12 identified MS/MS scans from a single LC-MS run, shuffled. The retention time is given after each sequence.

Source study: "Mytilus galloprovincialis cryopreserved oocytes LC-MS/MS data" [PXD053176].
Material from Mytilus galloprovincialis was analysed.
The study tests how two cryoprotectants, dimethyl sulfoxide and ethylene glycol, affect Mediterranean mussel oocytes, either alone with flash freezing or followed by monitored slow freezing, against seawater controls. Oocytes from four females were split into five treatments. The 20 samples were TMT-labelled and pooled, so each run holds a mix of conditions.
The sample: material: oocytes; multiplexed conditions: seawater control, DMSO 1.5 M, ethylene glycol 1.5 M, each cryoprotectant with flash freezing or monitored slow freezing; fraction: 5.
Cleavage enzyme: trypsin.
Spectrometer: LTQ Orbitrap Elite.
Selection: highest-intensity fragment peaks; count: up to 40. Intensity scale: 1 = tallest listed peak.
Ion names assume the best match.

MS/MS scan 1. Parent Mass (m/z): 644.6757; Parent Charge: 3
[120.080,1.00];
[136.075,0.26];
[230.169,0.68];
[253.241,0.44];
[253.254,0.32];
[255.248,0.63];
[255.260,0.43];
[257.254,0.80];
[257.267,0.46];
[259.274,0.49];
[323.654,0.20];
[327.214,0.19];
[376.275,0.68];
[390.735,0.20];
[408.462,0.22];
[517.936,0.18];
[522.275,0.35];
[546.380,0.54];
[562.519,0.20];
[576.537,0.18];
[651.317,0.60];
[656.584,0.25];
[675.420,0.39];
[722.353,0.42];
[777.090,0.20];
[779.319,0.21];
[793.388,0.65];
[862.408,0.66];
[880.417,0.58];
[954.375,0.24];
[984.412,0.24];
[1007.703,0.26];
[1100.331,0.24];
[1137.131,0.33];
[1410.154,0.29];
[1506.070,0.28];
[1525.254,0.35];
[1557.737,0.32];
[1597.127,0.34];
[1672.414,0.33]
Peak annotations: {"376.275": "y1", "546.380": "y3", "675.420": "y4", "522.275": "b2", "651.317": "b3", "722.353": "b4", "793.388": "b5", "880.417": "b6", "862.408": "b6-18", "120.080": "imm(F)", "136.075": "imm(Y)", "230.169": "whole tag"}
Match: (+229.16)-YEEAASVFMEGLK(+229.16)
Chance of being right: 99%
Eluted at 165.0 min

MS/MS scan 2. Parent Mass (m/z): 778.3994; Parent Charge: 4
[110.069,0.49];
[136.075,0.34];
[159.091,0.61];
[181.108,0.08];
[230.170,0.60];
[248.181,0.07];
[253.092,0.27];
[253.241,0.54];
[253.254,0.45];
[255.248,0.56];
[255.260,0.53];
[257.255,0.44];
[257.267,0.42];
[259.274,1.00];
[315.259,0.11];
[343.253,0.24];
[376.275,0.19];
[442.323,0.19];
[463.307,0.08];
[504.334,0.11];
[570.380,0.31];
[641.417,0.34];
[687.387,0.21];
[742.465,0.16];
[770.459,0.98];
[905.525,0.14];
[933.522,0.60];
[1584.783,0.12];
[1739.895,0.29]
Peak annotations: {"376.275": "y1", "504.334": "y2", "1739.895": "y10", "343.253": "b1", "442.323": "b2", "570.380": "b3", "641.417": "b4", "770.459": "b5", "933.522": "b6", "315.259": "a1", "742.465": "a5", "905.525": "a6", "253.092": "int HD", "110.069": "imm(H)", "136.075": "imm(Y)", "159.091": "imm(W)", "230.170": "whole tag"}
Match: (+229.16)-LVQAEYWHDPMNEDEYK(+229.16)QK(+229.16)
Chance of being right: 99%
Eluted at 121.8 min

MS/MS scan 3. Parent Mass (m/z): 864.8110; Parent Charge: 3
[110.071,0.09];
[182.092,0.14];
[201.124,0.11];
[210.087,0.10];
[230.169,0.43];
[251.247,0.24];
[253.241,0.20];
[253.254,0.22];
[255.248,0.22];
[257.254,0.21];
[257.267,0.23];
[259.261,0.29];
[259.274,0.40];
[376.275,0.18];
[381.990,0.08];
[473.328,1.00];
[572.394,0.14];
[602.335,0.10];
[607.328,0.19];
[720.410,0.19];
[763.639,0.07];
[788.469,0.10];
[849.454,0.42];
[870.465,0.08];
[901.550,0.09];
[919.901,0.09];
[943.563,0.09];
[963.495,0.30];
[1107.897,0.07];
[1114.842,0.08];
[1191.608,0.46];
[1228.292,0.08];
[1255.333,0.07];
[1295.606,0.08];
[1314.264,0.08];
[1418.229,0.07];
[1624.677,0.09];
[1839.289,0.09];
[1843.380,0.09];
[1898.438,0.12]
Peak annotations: {"376.275": "y1", "473.328": "y2", "572.394": "y3", "788.469": "y5", "901.550": "y6", "607.328": "b3", "720.410": "b4", "849.454": "b5", "963.495": "b6", "1191.608": "b8", "201.124": "int LS", "230.169": "whole tag"}
Match: (+229.16)-FTELENLDLSSNVISEVPK(+229.16)
Chance of being right: 99%
Eluted at 178.0 min

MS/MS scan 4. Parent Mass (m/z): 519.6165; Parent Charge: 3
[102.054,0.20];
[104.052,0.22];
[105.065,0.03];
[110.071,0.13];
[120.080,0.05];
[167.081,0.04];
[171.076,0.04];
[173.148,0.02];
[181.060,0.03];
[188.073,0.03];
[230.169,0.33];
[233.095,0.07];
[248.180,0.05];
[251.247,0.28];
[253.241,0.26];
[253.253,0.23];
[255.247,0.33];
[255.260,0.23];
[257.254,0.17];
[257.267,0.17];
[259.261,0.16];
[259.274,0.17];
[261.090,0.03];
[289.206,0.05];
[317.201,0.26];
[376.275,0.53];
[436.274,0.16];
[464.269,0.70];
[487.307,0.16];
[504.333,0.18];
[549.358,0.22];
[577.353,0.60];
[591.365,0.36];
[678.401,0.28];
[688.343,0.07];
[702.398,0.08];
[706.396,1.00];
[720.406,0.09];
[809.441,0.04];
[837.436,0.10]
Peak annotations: {"376.275": "y1", "504.333": "y2", "591.365": "y3", "720.406": "y4", "317.201": "b1", "464.269": "b2", "577.353": "b3", "706.396": "b4", "837.436": "b5", "487.307": "y2-17", "702.398": "y4-18", "289.206": "a1", "436.274": "a2", "549.358": "a3", "678.401": "a4", "809.441": "a5", "233.095": "int EM-28", "261.090": "int EM", "102.054": "imm(E)", "104.052": "imm(M)", "120.080": "imm(F)", "230.169": "whole tag"}
Match: (+229.16)-SFLEMESQK(+229.16)
Chance of being right: 99%
Eluted at 119.3 min

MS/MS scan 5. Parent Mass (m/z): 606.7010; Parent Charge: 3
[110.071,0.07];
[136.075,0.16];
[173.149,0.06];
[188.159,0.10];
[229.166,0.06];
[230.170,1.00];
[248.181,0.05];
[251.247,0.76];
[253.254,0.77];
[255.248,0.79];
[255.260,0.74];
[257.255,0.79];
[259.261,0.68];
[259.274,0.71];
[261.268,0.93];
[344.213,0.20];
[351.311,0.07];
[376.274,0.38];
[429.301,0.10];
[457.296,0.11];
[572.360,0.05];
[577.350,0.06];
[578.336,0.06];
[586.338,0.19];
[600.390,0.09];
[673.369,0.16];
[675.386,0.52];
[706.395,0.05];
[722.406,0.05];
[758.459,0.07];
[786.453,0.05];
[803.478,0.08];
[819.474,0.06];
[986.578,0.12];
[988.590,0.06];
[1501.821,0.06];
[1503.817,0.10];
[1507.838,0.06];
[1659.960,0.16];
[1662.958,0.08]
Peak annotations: {"376.274": "y1", "578.336": "y3", "675.386": "y4", "344.213": "b1", "457.296": "b2", "586.338": "b3", "673.369": "b4", "786.453": "b5", "572.360": "b6^2+", "429.301": "a2", "758.459": "a5", "230.170": "whole tag"}
Match: (+229.16)-NLESLK(+229.16)PSDK(+229.16)
Chance of being right: 99%
Eluted at 97.8 min

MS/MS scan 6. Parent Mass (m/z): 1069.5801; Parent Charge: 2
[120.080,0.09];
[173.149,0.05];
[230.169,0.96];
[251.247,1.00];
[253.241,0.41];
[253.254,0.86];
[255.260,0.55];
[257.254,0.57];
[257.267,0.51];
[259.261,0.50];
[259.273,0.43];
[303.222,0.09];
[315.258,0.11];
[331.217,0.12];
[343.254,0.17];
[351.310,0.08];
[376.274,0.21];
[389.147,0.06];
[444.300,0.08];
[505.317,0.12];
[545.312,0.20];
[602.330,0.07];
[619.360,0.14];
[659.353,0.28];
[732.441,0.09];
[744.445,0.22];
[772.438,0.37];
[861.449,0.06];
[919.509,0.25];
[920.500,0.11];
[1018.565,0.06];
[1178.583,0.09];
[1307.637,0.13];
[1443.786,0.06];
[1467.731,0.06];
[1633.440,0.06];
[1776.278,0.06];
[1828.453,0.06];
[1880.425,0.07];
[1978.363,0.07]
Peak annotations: {"376.274": "y1", "505.317": "y2", "619.360": "y3", "732.441": "y4", "343.254": "b1", "545.312": "b3", "602.330": "b4", "659.353": "b5", "772.438": "b6", "919.509": "b7", "1018.565": "b8", "1307.637": "b10", "315.258": "a1", "744.445": "a6", "389.147": "int VC(+57.02)E", "120.080": "imm(F)", "230.169": "whole tag"}
Match: (+229.16)-LSDGGIFVC(+57.02)EVINEK(+229.16)
Chance of being right: 99%
Eluted at 164.2 min

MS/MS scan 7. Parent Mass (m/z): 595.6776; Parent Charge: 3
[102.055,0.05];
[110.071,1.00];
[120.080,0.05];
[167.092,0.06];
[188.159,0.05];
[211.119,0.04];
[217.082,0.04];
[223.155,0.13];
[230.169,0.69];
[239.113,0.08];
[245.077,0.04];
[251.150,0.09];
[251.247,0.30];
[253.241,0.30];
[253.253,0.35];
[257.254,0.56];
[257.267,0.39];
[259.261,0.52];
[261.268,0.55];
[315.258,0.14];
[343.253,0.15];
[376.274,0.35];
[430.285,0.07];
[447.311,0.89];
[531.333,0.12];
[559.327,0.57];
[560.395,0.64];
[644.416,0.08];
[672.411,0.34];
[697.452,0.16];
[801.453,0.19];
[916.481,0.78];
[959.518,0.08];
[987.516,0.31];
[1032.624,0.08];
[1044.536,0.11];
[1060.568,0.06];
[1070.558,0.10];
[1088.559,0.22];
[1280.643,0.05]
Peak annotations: {"376.274": "y1", "447.311": "y2", "560.395": "y3", "697.452": "y4", "343.253": "b1", "430.285": "b2", "559.327": "b3", "672.411": "b4", "801.453": "b5", "916.481": "b6", "987.516": "b7", "1088.559": "b8", "1070.558": "b8-18", "315.258": "a1", "531.333": "a3", "644.416": "a4", "959.518": "a7", "1060.568": "a8", "211.119": "int TH-28", "217.082": "int SE", "223.155": "int HL-28", "239.113": "int TH", "245.077": "int ED", "251.150": "int HL", "102.055": "imm(E)", "110.071": "imm(H)", "230.169": "whole tag"}
Match: (+229.16)-ISEIEDATHLAK(+229.16)
Chance of being right: 99%
Eluted at 119.5 min

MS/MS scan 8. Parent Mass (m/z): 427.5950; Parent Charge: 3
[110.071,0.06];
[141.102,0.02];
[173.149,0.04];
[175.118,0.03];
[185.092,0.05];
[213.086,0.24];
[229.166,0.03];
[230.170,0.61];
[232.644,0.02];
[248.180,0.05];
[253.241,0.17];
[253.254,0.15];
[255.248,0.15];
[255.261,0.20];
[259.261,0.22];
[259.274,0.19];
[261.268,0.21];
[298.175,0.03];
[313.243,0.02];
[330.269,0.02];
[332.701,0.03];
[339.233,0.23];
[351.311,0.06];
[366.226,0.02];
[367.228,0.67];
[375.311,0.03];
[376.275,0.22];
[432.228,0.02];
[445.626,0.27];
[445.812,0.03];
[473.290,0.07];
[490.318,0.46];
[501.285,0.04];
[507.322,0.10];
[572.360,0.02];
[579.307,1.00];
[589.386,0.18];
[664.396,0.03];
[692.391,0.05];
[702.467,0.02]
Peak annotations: {"376.275": "y1", "490.318": "y2", "589.386": "y3", "702.467": "y4", "367.228": "b1", "232.644": "b2^2+", "579.307": "b3", "692.391": "b4", "473.290": "y2-17", "572.360": "y3-17", "339.233": "a1", "664.396": "a4", "185.092": "int PD-28", "213.086": "int PD", "110.071": "imm(H)", "230.170": "whole tag"}
Match: (+229.16)-HPDIVNK(+229.16)
Chance of being right: 99%
Eluted at 69.2 min

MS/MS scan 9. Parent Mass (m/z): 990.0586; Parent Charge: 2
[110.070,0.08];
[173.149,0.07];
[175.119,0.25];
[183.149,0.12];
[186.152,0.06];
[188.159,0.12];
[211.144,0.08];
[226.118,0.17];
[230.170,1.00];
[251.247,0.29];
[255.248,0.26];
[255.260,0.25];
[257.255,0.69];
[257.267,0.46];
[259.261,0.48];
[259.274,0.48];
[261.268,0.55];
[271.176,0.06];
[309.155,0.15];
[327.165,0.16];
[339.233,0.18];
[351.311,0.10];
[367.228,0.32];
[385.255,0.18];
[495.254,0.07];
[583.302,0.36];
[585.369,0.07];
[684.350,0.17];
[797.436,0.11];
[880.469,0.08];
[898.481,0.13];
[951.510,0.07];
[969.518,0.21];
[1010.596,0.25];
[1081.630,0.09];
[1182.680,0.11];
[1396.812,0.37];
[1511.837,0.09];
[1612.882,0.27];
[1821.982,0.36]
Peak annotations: {"175.119": "y1", "385.255": "y3", "585.369": "y5", "1010.596": "y9", "1081.630": "y10", "1182.680": "y11", "1396.812": "y13", "1511.837": "y14", "1612.882": "y15", "367.228": "b1", "583.302": "b3", "684.350": "b4", "797.436": "b5", "898.481": "b6", "969.518": "b7", "271.176": "y2-17", "880.469": "b6-18", "951.510": "b7-18", "339.233": "a1", "309.155": "int PQT-18", "327.165": "int PQT", "110.070": "imm(H)", "230.170": "whole tag"}
Match: (+229.16)-HTDTLTAPQTVSLPLR
Chance of being right: 99%
Eluted at 109.3 min

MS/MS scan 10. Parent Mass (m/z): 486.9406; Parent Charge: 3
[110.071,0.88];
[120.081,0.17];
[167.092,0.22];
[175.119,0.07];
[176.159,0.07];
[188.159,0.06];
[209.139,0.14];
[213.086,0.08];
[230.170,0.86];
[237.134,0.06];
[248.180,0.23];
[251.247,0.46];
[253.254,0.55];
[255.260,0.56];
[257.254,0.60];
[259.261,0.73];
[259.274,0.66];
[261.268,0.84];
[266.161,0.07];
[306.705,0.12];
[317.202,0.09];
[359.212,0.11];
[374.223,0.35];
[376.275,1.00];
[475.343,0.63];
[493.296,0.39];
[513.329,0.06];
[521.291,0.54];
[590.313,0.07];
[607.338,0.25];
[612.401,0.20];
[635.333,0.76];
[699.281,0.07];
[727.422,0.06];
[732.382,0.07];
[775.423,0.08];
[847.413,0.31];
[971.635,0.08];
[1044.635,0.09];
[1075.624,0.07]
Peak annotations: {"376.275": "y1", "475.343": "y2", "612.401": "y3", "306.705": "y3^2+", "727.422": "y4", "317.202": "b1", "374.223": "b2", "521.291": "b3", "635.333": "b4", "732.382": "b5", "847.413": "b6", "493.296": "a3", "607.338": "a4", "209.139": "int HV-28", "213.086": "int PD", "237.134": "int HV", "110.071": "imm(H)", "120.081": "imm(F)", "230.170": "whole tag"}
Match: (+229.16)-SGFNPDHVK(+229.16)
Chance of being right: 99%
Eluted at 77.1 min

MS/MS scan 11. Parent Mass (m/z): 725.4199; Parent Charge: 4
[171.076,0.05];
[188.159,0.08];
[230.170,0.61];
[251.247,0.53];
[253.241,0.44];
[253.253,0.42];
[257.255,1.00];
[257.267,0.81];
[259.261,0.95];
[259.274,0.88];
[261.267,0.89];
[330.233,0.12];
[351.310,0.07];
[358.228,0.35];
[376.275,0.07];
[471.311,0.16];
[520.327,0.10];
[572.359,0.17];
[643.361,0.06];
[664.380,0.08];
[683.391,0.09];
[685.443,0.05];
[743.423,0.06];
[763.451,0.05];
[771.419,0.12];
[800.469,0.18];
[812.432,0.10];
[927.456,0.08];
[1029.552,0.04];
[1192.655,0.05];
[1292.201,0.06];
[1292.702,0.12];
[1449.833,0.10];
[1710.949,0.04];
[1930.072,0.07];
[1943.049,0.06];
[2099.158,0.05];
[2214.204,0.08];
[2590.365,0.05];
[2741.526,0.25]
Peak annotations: {"376.275": "y1", "520.327": "y3", "683.391": "y4", "812.432": "y5", "927.456": "y6", "2214.204": "y14", "358.228": "b1", "471.311": "b2", "572.359": "b3", "685.443": "b4", "800.469": "b5", "330.233": "a1", "1449.833": "prec^2+", "230.170": "whole tag"}
Match: (+229.16)-QITIDTEGGLK(+229.16)K(+229.16)DEYSGK(+229.16)
Chance of being right: 99%
Eluted at 106.4 min

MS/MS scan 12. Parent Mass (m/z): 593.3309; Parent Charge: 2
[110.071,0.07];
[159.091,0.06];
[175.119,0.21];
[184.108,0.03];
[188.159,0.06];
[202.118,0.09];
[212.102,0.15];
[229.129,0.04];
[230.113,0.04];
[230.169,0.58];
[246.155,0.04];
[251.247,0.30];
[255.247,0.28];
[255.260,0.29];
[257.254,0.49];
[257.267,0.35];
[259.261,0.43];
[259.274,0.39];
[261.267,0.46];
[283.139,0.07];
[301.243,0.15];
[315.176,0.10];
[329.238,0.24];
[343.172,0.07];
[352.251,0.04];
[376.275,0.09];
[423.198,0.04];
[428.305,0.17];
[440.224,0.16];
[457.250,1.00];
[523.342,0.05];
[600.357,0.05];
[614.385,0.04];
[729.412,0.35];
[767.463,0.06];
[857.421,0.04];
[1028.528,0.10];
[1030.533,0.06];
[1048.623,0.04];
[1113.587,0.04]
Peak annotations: {"175.119": "y1", "246.155": "y2", "457.250": "y4", "229.129": "y4^2+", "857.421": "y7", "329.238": "b1", "428.305": "b2", "614.385": "b3", "729.412": "b4", "343.172": "y3-17", "440.224": "y4-17", "301.243": "a1", "283.139": "int PNA", "159.091": "imm(W)", "230.169": "whole tag"}
Match: (+229.16)-VVWDPNAR
Chance of being right: 99%
Eluted at 104.1 min